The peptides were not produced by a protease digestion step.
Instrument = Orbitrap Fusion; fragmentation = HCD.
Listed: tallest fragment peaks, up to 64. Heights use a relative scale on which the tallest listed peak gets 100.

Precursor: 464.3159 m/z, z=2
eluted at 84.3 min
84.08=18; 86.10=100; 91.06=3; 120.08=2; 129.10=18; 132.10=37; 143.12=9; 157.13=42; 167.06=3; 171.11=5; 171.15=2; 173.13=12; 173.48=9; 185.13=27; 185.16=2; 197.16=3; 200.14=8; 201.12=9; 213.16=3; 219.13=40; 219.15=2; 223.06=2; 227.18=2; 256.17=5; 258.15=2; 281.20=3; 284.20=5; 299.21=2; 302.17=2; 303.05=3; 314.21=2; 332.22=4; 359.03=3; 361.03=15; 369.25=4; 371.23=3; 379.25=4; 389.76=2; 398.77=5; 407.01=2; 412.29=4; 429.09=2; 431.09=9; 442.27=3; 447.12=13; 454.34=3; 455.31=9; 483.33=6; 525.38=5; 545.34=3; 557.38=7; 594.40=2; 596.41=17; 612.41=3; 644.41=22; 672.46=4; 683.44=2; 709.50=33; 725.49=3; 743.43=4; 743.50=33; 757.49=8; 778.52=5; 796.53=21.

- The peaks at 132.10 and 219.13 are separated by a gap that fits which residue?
  Spacing 87.03 -> serine (S), residue mass 87.03.

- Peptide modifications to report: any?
  No.

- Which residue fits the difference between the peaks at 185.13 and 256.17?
  Measured gap 71.04 versus residue mass 71.04: a match to alanine (A).

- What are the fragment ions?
  K-NH3 immonium 84.08
L/I immonium 86.10
y1 132.10
a2 157.13
b2 185.13
internal VL-CO 185.16
internal AK 200.14
y2-H2O 201.12
internal VL 213.16
y2 219.13
internal LL 227.18
b3 256.17
internal AKV 299.21
y3-H2O 314.21
y3 332.22
b8-H2O^2+ 389.76
b8^2+ 398.77
internal LAKV 412.29
internal KVLL 454.34
precursor-H2O^2+ 455.31
b5 483.33
b6 596.41
y6 672.46
b7 709.50
y7-H2O 725.49
y7 743.50
b8-H2O 778.52
b8 796.53

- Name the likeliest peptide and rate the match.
  1. ALAKVLLSL (firm, 99%)

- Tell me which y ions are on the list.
  y1, y2, y3, y6 and y7.

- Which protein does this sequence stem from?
  Fatty acid synthase (FASN, P49327), residues 340 to 348.